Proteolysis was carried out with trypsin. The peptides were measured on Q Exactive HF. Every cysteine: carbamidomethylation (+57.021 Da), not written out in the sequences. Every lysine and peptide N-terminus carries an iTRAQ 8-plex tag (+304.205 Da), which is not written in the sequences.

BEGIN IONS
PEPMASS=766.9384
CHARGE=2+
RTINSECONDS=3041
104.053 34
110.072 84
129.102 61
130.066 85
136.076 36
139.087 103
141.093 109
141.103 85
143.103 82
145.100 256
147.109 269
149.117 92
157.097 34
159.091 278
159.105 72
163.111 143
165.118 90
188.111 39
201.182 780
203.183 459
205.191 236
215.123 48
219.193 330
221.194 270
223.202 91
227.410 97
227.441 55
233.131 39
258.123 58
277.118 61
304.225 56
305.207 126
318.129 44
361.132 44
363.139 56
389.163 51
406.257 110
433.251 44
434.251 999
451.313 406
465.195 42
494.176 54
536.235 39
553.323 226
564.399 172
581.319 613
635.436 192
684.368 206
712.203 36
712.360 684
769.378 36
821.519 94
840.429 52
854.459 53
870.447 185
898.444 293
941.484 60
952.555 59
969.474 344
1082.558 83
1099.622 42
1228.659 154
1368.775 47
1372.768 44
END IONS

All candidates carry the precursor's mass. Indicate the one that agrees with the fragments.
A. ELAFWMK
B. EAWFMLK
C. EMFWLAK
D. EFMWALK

Result: D, EFMWALK.

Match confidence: 99%
Fragment ions:
434.251  b1
712.360  b3
581.319  b2
451.313  y1
969.474  b5
898.444  b4
159.091  immonium W
553.323  a2
684.368  a3
635.436  y3
870.447  a4
564.399  y2
406.257  a1
821.519  y4
1082.558  b6
941.484  a5
952.555  y5
258.123  int(WA)
389.163  int(MWA)
1099.622  y6
465.195  int(FMW)
104.053  immonium M